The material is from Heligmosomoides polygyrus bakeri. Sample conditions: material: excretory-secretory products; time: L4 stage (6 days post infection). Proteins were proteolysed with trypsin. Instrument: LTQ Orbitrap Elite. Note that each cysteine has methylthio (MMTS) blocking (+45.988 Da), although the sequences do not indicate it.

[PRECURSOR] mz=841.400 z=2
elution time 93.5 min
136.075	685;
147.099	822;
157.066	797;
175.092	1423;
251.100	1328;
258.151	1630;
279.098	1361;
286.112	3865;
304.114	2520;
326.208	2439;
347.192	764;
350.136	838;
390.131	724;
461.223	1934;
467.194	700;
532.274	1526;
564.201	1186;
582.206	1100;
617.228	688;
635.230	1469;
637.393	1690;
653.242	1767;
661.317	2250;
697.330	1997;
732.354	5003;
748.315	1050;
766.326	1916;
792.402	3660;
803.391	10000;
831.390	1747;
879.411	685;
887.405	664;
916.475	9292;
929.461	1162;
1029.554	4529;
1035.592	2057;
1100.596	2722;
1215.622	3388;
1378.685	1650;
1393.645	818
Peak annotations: {"imm. Y": 136.075, "internal YD": 279.098, "b3": 304.114, "y3": 347.192, "internal YDA": 350.136, "y5": 532.274, "b5": 582.206, "b6-H2O": 635.230, "b6": 653.242, "y6": 661.317, "y7": 732.354, "b7-H2O": 748.315, "b7": 766.326, "y8": 803.391, "b8": 879.411, "y9": 916.475, "y10": 1029.554, "y11": 1100.596, "y12": 1215.622, "y13": 1378.685}
Top hit: SSEYDALLAAEANAEK (0.99)
Molecular formula: C71H112N18O29; Calculated monoisotopic mass: 1680.7843 Da; Matched intensity: 64%; Cleavages seen: 10 of 15; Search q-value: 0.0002; Residues whose order the peaks leave open: S1-E3, A12-N13, A14-K16